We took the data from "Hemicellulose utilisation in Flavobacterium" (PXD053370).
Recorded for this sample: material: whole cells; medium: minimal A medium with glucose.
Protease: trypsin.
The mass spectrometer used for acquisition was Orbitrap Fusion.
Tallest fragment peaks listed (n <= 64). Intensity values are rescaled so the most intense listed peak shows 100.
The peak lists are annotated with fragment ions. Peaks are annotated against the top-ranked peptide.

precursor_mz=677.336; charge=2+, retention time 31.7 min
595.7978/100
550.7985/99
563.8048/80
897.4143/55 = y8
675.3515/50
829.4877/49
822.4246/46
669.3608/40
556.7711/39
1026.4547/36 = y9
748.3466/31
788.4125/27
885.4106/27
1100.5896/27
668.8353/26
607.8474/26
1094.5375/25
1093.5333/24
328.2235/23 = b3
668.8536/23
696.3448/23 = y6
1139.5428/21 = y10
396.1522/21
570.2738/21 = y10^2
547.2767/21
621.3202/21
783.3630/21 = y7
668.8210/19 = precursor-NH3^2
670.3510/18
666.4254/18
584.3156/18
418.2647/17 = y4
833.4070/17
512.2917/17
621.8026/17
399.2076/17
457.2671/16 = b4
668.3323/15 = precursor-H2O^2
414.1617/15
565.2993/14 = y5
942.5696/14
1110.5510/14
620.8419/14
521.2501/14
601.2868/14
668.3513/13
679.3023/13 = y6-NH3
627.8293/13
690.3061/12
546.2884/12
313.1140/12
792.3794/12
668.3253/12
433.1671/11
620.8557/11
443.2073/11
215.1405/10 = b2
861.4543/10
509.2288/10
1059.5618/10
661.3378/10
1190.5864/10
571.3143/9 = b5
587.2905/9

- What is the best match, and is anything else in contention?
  {"TLLENSMM[Oxidation]SLAK": 0.95, "TLLENSM[Oxidation]MSLAK": 0.05}

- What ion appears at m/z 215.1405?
  The peak at m/z 215.1405 comes from b2, that is, the first 2 residues (TL), charge 1+.

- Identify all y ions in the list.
  y4, y5, y6, y7, y8, y9 and y10.

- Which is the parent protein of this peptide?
  Phosphoenolpyruvate carboxylase (SAMN02927916_1975, A0ABY0LN10, Flavobacterium anhuiense), residues 740 to 751; it is shared, with other genes numbering 2.

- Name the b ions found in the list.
  b2, b3, b4 and b5.